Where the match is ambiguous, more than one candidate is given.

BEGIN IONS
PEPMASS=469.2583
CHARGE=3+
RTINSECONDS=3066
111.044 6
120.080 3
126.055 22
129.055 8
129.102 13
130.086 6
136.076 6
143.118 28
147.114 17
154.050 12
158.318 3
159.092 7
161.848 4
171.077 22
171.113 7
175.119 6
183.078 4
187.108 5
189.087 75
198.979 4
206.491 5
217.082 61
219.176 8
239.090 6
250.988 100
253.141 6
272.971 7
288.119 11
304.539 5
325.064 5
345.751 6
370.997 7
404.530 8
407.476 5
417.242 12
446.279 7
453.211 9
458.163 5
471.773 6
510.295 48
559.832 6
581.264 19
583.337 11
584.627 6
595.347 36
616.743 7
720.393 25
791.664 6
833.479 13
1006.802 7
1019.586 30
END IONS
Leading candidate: SEAVSVLHHWLK (high)
Mods: none; Chemical formula: C65H100N18O17; Theoretical neutral mass: 1404.7514 Da; Precursor mass error: +1.2 ppm; Matched intensity: 56%; From protein: Spermatogenesis-associated protein 19, mitochondrial (SPATA19, Q7Z5L4); Residues: 33-44; Protein's organism: Homo sapiens; Neutral mass: 1404.753 Da; Order not shown by the fragments: S1-E2, S5-V6, W10-L11
What each peak is:
- 129.102: y1-H2O
- 130.086: y1-NH3
- 143.118: int(AV-CO)
- 147.114: y1
- 159.092: imm. W
- 171.113: int(AV)
- 187.108: int(VS)
- 189.087: a2
- 217.082: b2
- 288.119: b3
- 417.242: y6^2
- 446.279: y3
- 510.295: y8^2
- 559.832: y9^2
- 583.337: y4
- 595.347: y10^2
- 720.393: y5
- 833.479: y6
- 1019.586: y8

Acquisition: This one is from Homo sapiens. Fragmentation technique: HCD.